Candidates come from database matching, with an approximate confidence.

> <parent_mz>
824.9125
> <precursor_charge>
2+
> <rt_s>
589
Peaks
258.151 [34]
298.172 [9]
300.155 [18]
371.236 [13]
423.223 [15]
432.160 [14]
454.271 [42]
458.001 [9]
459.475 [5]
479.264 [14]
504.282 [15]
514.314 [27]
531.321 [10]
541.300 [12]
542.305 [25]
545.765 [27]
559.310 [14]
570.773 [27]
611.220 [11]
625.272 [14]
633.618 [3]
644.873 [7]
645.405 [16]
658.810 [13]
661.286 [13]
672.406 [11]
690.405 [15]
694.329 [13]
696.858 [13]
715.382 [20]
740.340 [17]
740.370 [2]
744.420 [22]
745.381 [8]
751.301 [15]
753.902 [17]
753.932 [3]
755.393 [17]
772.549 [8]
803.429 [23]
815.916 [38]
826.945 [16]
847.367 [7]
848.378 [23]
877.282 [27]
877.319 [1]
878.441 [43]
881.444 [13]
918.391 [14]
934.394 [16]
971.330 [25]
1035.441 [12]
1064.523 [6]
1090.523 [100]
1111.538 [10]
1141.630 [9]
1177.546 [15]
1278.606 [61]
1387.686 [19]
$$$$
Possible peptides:
* TGVITSPDYPNPYPK | 0.90
PTMs: none
Elemental formula: C76H113N17O24
Intensity explained: 36%
Assigned peaks: {"504.28": "y4", "715.38": "y6", "878.44": "y7", "1090.52": "y9", "545.77": "y9++", "1177.55": "y10", "1278.61": "y11", "559.31": "b6", "454.27": "b5-H2O", "541.30": "b6-H2O", "815.92": "precursor-H2O++"}

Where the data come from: Proteolysis was carried out with trypsin.